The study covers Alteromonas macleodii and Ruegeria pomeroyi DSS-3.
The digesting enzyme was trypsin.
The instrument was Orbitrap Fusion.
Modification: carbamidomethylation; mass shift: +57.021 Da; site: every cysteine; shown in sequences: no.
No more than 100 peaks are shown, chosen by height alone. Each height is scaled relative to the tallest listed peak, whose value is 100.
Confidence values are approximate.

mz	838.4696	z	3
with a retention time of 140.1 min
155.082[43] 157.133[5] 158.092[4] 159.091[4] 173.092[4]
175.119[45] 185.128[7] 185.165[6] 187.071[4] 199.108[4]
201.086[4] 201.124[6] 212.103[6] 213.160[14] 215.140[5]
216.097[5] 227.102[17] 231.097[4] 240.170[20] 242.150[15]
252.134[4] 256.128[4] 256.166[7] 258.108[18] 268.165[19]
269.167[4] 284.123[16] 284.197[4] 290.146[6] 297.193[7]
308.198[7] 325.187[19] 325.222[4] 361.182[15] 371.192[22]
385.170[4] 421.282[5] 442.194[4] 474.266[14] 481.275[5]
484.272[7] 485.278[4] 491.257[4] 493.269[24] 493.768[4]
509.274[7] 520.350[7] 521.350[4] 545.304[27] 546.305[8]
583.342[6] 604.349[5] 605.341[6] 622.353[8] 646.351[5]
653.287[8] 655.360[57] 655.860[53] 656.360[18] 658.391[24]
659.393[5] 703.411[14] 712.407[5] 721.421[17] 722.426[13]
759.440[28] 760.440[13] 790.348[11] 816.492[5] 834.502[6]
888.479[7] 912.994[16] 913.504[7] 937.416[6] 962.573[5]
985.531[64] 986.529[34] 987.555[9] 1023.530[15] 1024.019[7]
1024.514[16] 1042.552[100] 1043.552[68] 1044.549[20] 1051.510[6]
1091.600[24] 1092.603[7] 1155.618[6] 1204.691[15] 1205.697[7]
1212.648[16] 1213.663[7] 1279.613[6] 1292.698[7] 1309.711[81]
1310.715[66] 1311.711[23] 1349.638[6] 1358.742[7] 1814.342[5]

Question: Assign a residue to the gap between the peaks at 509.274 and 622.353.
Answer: The two peaks differ by 113.079; this matches leucine or isoleucine (L/I), residue mass 113.084.

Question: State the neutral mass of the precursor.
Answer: The calculation (m/z − 1.00728) × 3 returns 2512.387 Da.

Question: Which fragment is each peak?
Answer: y1 175.12; y2 290.15; y3 361.18; y4 474.27; y5 545.30; y6 658.39; y7 759.44; y8 888.48; y9 985.53; y9²⁺ 493.27; y10 1042.55; y11 1155.62; y12 1212.65; y13 1309.71; y13²⁺ 655.36; b6 509.27; b7 622.35; b8 721.42; b9 834.50; b10 962.57; b11 1091.60; b12 1204.69; y1-NH3 158.09; y9-H2O²⁺ 484.27; y13-NH3 1292.70; y13-H2O²⁺ 646.35; b6-H2O 491.26; b7-H2O 604.35; b8-H2O 703.41; b9-H2O 816.49; a6 481.28; int. GP 155.08; int. LA-CO 157.13; int. LA 185.13; int. LV-CO 185.17; int. AD 187.07; int. PE-CO 199.11; int. LV 213.16; int. TL 215.14; int. PE 227.10; int. ET 231.10; int. LQ 242.15; int. GPP 252.13; int. ALA 256.17; int. QE 258.11; int. LPG 268.17; int. GPE 284.12; int. PPI 308.20; int. PGIG 325.19; int. LQE 371.19; int. GPET 385.17; int. PPIL 421.28; int. PPILV 520.35; int. LPG+i 269.17; y9²⁺+i 493.77; int. PPILV+i 521.35; y5+i 546.31; y13²⁺+i 655.86; y13²⁺+2i 656.36; y6+i 659.39; b8+i 722.43; y7+i 760.44; y9+i 986.53; y10+i 1043.55; y10+2i 1044.55; b11+i 1092.60; b12+i 1205.70; y13+i 1310.72; y13+2i 1311.71

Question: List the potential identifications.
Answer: GSGPPILVLQELPGIGPETLALADR - 99%